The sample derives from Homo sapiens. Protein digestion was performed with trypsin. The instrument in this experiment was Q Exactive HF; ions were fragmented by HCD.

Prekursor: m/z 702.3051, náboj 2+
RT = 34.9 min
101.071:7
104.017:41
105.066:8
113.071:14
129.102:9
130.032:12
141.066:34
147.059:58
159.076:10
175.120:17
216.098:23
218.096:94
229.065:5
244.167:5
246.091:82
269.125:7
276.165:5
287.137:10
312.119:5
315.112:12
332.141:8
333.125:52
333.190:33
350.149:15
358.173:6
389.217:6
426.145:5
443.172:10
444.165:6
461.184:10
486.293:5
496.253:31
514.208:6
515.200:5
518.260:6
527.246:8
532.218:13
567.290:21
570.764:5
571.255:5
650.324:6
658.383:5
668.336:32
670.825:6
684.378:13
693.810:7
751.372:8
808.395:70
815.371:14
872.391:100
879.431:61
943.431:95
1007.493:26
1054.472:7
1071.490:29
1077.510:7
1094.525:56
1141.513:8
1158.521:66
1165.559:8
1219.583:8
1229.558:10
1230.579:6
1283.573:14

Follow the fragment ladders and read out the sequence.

Precursor m/z = 702.3051, charge = 2+, neutral mass = 1402.596 Da.

y series from the C-terminal end, starting value H2O + H+ (19.018):
y1 175.120: +156.102 = R
y2 276.165: +101.045 = T
y3 333.190: +57.025 = G
y4 496.253: +163.063 = Y
y5 567.290: +71.037 = A
y6 668.336: +101.046 = T
y7 815.371: +147.035 = M(+15.99)
y8 872.391: +57.020 = G
y9 943.431: +71.040 = A
y10 1071.490: +128.059 = Q
y11 1158.521: +87.031 = S
y12 1229.558: +71.037 = A
From the end of the y ladder to the whole peptide (MH+): 174.04 = a gap consistent with S + S

The b series is read from the N-terminus and starts from a proton (1.007):
b2 246.091: +245.084 = possibly M + N
b3 333.125: +87.034 = S
b4 461.184: +128.059 = Q
b5 532.218: +71.034 = A

That gives [174.04]ASQAGM(+15.99)TAYGTR; these steps do not settle the rest.

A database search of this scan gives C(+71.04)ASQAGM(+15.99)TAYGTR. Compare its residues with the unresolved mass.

174.04: C(+71.04), 174.046 by calculation
Total: 1402.597 Da calculated, 1402.596 Da from the precursor.

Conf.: highly likely
Peak identities: y1 at 175.120; y2 at 276.165; y3 at 333.190; y4 at 496.253; y5 at 567.290; y6 at 668.336; y7 at 815.371; y8 at 872.391; y9 at 943.431; y10 at 1071.490; y11 at 1158.521; y12 at 1229.558; b2 at 246.091; b3 at 333.125; b4 at 461.184; b5 at 532.218; y6-H2O at 650.324; y7-CH4SO at 751.372; y8-CH4SO at 808.395; y9-CH4SO at 879.431; y10-CH4SO at 1007.493; y10-NH3 at 1054.472; y10-H2O++ at 527.246; y11-CH4SO at 1094.525; y11-H2O++ at 570.764; y11-NH3++ at 571.255; y12-CH4SO at 1165.559; b3-H2O at 315.112; b4-H2O at 443.172; b5-H2O at 514.208; a1 at 147.059; a2 at 218.096; internal-AS-H2O at 141.066; internal-AS at 159.076; internal-SQ at 216.098; internal-ASQ-H2O at 269.125; internal-ASQ at 287.137; internal-ASQA at 358.173; immonium Q at 101.071